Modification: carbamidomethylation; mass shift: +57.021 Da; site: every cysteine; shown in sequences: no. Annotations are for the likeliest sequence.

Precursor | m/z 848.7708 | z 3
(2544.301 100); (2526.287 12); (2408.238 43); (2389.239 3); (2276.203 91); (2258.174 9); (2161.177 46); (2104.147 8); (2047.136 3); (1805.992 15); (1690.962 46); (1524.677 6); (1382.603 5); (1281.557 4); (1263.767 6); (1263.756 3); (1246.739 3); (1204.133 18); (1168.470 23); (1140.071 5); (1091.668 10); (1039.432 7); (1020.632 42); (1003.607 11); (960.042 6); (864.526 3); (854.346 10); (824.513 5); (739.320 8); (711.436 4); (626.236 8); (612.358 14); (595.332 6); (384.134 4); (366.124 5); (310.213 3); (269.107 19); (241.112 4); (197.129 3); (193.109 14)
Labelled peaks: 612.358 y5, 824.513 y7 +LV, 1020.632 y9 +PV, 1091.668 y10 +A, 1263.756 y12 +TA, 1690.962 y16, 1805.992 y17 +D, 960.042 y18^2+ +I, 2047.136 y19 +Q, 2104.147 y20 +G, 2161.177 y21 +G, 2276.203 y22 +D, 1204.133 y23^2+ +M, 269.107 b2 +HM, 384.134 b3 +D, 626.236 b6 +GGQ, 739.320 b7 +I, 854.346 b8 +D, 1039.432 b10 +GQ, 1168.470 b11 +E, 1281.557 b12 +I, 1382.603 b13 +T, 1524.677 b15 +AA, 595.332 y5-NH3, 1003.607 y9-NH3, 1246.739 y12-NH3, 2258.174 y22-H2O, 2389.239 y23-H2O, 366.124 b3-H2O, 241.112 a2, 2544.301 precursor, 197.129 int PV, 310.213 int PVL
Leading candidate: HMDGGQIDGQEITAAPVLVPSRPR
Confidence in the match: confident
Mods: none; Intensity explained: 86%; Organism: Trichoplusia ni; Order not fixed by the main ion series: G9-Q10, P16-V17, L18-V19, P20-R24

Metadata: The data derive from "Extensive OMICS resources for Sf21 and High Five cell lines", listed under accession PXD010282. Organisms in this study: Spodoptera frugiperda and Trichoplusia ni. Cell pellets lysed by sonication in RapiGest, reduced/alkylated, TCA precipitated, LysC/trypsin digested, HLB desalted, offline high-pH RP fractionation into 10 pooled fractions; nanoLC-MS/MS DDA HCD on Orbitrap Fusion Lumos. Conditions of this sample: strain: High Five; material: cells; extract: tryptic peptides, high pH reversed-phase prefractionated; method: MaxQuant Andromeda peak list, HCD FTMS. The protease used was trypsin. Fragment peaks have been charge-reduced to 1+ wherever their charge could be determined.